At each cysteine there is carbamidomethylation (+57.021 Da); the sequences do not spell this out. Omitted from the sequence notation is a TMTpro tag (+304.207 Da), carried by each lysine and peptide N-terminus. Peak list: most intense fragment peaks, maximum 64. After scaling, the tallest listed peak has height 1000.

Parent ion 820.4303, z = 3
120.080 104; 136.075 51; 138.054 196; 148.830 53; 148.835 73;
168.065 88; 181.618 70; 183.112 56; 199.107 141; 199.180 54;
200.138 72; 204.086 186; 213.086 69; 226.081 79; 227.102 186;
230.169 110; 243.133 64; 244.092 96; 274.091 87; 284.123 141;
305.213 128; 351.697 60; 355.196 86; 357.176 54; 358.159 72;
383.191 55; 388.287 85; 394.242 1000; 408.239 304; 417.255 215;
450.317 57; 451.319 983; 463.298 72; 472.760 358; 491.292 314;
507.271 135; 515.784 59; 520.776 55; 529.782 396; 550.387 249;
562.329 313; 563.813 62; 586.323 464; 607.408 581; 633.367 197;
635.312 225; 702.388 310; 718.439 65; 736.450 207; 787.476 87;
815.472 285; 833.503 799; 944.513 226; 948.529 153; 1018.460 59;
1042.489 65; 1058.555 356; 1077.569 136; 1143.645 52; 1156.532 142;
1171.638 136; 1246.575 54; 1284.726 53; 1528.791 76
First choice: WAAS(+79.97)LENLLEDPEGVK
Chance of being right: 0.99
Alternative assignments: nothing close
Modifications: phosphorylation on S4
Calculated monoisotopic mass: 2458.2642 Da
Observed mass: 2458.269 Da
Residues whose order the peaks leave open: S4-E6
Peaks accounted for: 199.107 internal PE-CO, 213.086 internal DP, 226.081 internal EN-H2O, 227.102 internal PE, 243.133 internal LE, 244.092 internal EN, 284.123 internal PEG, 305.213 intact tag, 357.176 internal LEN, 358.159 internal LED, 383.191 internal PEGV, 417.255 y5++, 451.319 y1, 463.298 a1, 491.292 b1, 550.387 y2, 562.329 b2, 607.408 y3, 633.367 b3, 702.388 b4-H3PO4, 718.439 y4-H2O, 736.450 y4, 815.472 b5-H3PO4, 833.503 y5, 944.513 b6-H3PO4, 948.529 y6, 1042.489 b6, 1058.555 b7-H3PO4, 1077.569 y7, 1156.532 b7, 1171.638 b8-H3PO4, 1284.726 b9-H3PO4, 1528.791 b11-H3PO4

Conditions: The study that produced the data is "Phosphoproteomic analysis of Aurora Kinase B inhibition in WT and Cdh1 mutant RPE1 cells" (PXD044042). Biological source: Homo sapiens. Experimental condition: strain: RPE1; material: cells; tmt mix: wild type and Cdh1 mutant, barasertib and untreated. enzyme=trypsin. Run on Orbitrap Eclipse, fragmented with HCD.